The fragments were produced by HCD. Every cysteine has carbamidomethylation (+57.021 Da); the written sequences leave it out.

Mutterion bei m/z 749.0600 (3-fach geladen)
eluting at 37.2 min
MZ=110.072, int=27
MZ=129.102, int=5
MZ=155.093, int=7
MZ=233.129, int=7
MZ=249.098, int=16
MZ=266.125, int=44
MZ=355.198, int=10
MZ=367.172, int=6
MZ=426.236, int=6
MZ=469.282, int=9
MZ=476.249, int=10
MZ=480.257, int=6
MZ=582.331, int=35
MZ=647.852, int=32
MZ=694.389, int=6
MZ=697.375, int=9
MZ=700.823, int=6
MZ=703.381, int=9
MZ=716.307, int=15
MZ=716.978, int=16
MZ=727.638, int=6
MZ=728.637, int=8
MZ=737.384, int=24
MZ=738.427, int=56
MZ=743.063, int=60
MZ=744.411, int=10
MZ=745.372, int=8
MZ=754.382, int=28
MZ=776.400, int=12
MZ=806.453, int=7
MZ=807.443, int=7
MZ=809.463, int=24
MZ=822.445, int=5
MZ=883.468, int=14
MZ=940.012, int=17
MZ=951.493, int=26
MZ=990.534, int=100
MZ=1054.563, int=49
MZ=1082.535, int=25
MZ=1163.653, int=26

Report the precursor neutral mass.
The m/z less the proton mass (1.00728), all multiplied by 3, is 2244.158 Da.

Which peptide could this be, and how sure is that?
HQTITIQEMPEKAPAGQLPR
Certainty: probable
Close rivals: none in contention

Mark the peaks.
imm(H) 110.072, b(2)-NH3 249.098, b(2) 266.125, internal PEK 355.198, b(3) 367.172, internal PEKA 426.236, y(9)++ 469.282, b(8)++ 476.249, b(4) 480.257, y(11)++ 582.331, y(12)++ 647.852, b(6) 694.389, y(19)+++ 703.381, y(7) 738.427, parent-H2O+++ 743.063, b(13)-H2O++ 745.372, b(13)++ 754.382, y(14)++ 776.400, y(8) 809.463, b(7) 822.445, y(16)++ 883.468, y(17)++ 940.012, b(8) 951.493, y(18)++ 990.534, y(19)++ 1054.563, b(9) 1082.535, y(11) 1163.653